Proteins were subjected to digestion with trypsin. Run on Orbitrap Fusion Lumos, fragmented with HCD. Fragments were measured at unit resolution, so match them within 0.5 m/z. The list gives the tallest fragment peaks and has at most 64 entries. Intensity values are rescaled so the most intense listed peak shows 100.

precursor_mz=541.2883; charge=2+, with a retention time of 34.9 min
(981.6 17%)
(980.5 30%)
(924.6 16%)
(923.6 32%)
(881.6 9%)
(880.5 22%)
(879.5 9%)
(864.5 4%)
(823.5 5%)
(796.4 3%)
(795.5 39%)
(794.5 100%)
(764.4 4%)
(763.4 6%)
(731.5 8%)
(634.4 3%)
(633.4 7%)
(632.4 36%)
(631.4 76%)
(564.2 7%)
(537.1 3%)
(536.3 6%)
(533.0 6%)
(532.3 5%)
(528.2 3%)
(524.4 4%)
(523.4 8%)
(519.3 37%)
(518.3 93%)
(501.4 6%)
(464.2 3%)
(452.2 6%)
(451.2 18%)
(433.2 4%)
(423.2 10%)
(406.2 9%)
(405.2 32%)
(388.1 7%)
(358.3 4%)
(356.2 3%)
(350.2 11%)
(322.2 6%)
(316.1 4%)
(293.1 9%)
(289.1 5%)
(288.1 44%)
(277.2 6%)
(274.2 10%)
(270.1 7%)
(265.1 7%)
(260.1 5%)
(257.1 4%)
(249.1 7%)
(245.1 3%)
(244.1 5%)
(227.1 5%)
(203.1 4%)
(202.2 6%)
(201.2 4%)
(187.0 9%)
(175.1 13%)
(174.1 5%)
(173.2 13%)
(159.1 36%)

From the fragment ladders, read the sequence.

The neutral mass of the precursor (m/z 541.2883, 2+) is 1080.562 Da.

y series, C-terminal residue first, counted from water plus a proton (19.018):
y1 175.1: +156.1 = R
y2 274.2: +99.1 = V
y3 405.2: +131.0 = M
y4 518.3: +113.1 = L/I
y5 631.4: +113.1 = L/I
y6 794.5: +163.1 = Y
y7 923.6: +129.1 = E
y8 980.5: +56.9 = G
Delta (MH+ - last y): 101.1 = T

b ladder, starting at 1.007 for a proton, read from the N-terminus:
b2 159.1: +158.1 = a gap (could be A + S, or G + T, in either order)
b3 288.1: +129.0 = E
b4 451.2: +163.1 = Y
b5 564.2: +113.0 = L/I

Assigned peptide TGEYILMVR, theoretical mass 1080.564 Da. The ladders do not distinguish L from I.

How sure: 99%
Peak assignments: 159.1 = b2; 175.1 = y1; 257.1 = y2-NH3; 260.1 = a3; 270.1 = b3-H2O; 274.2 = y2; 288.1 = b3; 405.2 = y3; 406.2 = y3 M+1; 423.2 = a4; 433.2 = b4-H2O; 451.2 = b4; 452.2 = b4 M+1; 501.4 = y4-NH3; 518.3 = y4; 519.3 = y4 M+1; 532.3 = precursor-H2O^2; 536.3 = a5; 564.2 = b5; 631.4 = y5; 632.4 = y5 M+1; 794.5 = y6; 795.5 = y6 M+1; 879.5 = a8; 923.6 = y7; 924.6 = y7 M+1; 980.5 = y8; 981.6 = y8 M+1